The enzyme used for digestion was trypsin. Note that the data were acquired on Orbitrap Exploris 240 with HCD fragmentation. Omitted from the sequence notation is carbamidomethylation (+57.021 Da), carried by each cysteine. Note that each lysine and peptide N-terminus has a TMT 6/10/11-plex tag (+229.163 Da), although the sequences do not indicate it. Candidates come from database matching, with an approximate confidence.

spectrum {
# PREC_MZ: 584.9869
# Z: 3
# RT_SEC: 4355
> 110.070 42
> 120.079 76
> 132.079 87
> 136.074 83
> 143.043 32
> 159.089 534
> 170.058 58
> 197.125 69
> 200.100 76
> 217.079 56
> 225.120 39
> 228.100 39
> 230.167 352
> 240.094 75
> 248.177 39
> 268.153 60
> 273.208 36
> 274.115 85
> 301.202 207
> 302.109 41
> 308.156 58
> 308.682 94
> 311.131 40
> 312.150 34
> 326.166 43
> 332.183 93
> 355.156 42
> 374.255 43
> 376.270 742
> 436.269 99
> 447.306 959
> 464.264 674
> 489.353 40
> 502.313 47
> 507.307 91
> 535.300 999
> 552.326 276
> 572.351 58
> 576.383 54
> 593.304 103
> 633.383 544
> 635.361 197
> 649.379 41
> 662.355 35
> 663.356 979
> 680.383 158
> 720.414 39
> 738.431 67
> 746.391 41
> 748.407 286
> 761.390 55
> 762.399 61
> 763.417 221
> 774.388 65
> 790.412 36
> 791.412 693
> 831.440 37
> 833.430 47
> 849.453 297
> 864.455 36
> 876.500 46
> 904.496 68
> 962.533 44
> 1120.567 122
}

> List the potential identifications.
AYAQQLTDWAK (prob. 99%)

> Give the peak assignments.
y1 376.27 | y2 447.31 | y3 633.38 | y4 748.41 | y5 849.45 | y6 962.53 | b1 301.20 | b2 464.26 | b3 535.30 | b4 663.36 | b5 791.41 | b6 904.50 | b8 1120.57 | y3-NH3++ 308.68 | y5-H2O 831.44 | b5-NH3 774.39 | a1 273.21 | a2 436.27 | a3 507.31 | a4 635.36 | a5 763.42 | a6 876.50 | int(AQ) 200.10 | int(TD) 217.08 | int(DW-CO) 274.12 | int(DW) 302.11 | Imm-Y 136.07 | Imm-W 159.09 | cleaved tag 230.17